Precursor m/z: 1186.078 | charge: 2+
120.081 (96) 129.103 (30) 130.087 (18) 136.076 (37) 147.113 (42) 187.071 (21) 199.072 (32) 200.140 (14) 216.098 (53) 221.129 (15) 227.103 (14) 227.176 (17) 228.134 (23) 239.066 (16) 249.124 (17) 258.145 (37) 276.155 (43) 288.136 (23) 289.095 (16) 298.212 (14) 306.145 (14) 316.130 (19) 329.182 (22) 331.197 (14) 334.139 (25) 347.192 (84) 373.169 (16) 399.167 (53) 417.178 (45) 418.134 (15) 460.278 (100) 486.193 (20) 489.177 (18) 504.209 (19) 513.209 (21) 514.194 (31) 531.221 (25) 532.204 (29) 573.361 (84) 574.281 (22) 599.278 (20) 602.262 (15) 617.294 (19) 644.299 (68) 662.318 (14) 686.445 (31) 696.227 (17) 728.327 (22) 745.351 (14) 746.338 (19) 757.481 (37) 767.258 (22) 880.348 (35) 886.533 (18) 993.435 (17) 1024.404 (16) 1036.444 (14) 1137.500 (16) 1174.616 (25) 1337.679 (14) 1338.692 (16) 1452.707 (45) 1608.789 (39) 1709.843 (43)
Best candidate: EGFTNLTGVDYC[Carbamidomethyl]QEAIILAEK (confidence 0.99)
Modifications: carbamidomethylation on C12
Elemental formula: C104H163N25O36S
Matched intensity: 73%
Bond coverage: 15 of 20
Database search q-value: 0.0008
Precursor neutral mass: 2370.141 Da
What each peak is: 147.113 = y1, 276.155 = y2, 347.192 = y3, 460.278 = y4, 573.361 = y5, 686.445 = y6, 757.481 = y7, 886.533 = y8, 1174.616 = y10, 1337.679 = y11, 1452.707 = y12, 1608.789 = y14, 1709.843 = y15, 187.071 = b2, 334.139 = b3, 662.318 = b6, 129.103 = y1-H2O, 130.087 = y1-NH3, 258.145 = y2-H2O, 329.182 = y3-H2O, 316.130 = b3-H2O, 417.178 = b4-H2O, 531.221 = b5-H2O, 532.204 = b5-NH3, 644.299 = b6-H2O, 745.351 = b7-H2O, 746.338 = b7-NH3, 306.145 = a3, 200.140 = int(NL-CO), 216.098 = int(TN), 221.129 = int(FT-CO), 227.176 = int(II), 228.134 = int(NL), 249.124 = int(FT), 289.095 = int(C[Carbamidomethyl]Q), 298.212 = int(AII), 373.169 = int(TGVD), 489.177 = int(C[Carbamidomethyl]QEA), 120.081 = Imm-F, 136.076 = Imm-Y, 1338.692 = y11 M+1

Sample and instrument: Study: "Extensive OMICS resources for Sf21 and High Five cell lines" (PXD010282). Species listed for the study: Spodoptera frugiperda and Trichoplusia ni. Experimental condition: strain: Sf21; material: cells; extract: tryptic peptides, high pH reversed-phase prefractionated; method: MaxQuant Andromeda peak list, HCD FTMS. Proteolytic enzyme: trypsin. Fragments with a clear isotope pattern were recalculated as singly charged ions.